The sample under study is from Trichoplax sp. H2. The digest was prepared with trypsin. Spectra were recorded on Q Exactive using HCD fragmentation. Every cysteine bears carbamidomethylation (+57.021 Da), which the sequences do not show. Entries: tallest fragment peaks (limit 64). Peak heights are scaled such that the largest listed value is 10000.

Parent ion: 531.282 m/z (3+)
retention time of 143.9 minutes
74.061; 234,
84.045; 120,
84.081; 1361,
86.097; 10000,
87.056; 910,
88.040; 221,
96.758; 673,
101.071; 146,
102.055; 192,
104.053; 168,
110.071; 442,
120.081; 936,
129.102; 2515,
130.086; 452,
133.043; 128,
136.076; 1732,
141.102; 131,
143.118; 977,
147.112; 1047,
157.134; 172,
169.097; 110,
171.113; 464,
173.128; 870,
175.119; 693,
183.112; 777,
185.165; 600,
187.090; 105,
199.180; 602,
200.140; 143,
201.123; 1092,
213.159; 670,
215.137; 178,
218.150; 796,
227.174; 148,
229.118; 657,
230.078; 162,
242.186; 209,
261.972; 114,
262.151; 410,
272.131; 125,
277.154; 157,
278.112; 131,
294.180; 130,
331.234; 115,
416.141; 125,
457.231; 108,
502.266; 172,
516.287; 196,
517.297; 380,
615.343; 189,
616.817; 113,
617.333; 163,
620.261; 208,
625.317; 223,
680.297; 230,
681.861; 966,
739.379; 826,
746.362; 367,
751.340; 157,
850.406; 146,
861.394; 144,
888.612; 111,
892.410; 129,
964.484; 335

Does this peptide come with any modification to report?
No.

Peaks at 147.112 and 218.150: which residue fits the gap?
Measured gap 71.038 versus residue mass 71.037: a match to alanine (A).

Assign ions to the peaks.
147.112: y1, 74.061: y1(2+), 218.150: y2, 331.234: y3, 517.297: y5, 746.362: y7, 861.394: y8, 242.186: b2, 129.102: y1-H2O, 130.086: y1-NH3, 200.140: y2-H2O, 201.123: y2-NH3, 230.078: internal DN, 277.154: internal LY, 278.112: internal YN, 416.141: internal NDDA, 84.081: Imm-K-NH3, 86.097: Imm-L/I, 87.056: Imm-N, 88.040: Imm-D, 136.076: Imm-Y

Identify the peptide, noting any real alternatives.
LKLYNVDNDDAIAK, probability 0.99

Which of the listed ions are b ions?
b2.

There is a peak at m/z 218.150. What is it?
The peak at m/z 218.150 is the ion y2, which here means the last 2 residues (AK), charge 1+.

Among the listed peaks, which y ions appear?
y1, y2, y3, y5, y7 and y8.